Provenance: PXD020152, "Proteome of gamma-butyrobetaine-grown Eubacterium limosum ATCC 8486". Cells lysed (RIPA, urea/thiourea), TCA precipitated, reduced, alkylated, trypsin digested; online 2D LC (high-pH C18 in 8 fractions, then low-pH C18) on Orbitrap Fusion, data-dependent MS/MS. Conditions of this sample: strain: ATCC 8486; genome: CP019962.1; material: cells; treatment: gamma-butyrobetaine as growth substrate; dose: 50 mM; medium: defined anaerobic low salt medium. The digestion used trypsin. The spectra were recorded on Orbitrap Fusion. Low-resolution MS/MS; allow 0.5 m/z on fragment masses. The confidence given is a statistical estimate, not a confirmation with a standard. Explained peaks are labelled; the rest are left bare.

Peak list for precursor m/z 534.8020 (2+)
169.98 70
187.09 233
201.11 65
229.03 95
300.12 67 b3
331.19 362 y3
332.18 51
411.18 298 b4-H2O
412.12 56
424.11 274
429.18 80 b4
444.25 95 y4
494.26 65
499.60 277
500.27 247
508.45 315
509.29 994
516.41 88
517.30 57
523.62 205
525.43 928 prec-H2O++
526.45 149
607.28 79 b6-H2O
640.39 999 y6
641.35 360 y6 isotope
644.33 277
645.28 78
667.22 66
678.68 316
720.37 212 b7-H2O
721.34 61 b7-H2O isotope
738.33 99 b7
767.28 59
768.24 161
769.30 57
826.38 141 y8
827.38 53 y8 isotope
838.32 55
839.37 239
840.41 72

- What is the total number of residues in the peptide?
  Length: 10 residues.

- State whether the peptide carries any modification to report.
  No, none.

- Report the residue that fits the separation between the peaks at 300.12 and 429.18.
  The gap comes to 129.06. The residue that fits is glutamate (E), residue mass 129.04.

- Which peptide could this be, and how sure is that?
  EIGEPVIPSK
P(correct): 99%
Other contenders: none in contention